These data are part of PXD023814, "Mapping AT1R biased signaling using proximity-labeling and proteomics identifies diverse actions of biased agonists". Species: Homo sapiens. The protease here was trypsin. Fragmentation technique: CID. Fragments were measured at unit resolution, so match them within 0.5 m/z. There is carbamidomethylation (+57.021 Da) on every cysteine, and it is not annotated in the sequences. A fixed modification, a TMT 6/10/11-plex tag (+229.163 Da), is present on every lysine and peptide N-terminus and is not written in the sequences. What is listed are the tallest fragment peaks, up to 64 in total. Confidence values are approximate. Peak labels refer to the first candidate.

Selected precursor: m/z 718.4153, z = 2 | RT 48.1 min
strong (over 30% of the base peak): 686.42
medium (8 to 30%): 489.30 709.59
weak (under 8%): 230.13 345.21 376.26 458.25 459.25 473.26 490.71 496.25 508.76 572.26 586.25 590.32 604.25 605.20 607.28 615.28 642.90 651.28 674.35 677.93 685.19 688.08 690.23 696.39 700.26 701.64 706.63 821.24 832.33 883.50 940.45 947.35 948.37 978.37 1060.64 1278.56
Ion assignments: y1 = 376.26, y2 = 489.30, b2 = 458.25, b6 = 947.35, precursor-H2O^2 = 709.59, b6 13C = 948.37
Putative peptide: DLNLM[+15.9949]DIK
P(correct): 0.50
Next best: DLNIM[+15.9949]DIK [0.50]
I/L variants: identical fragment masses.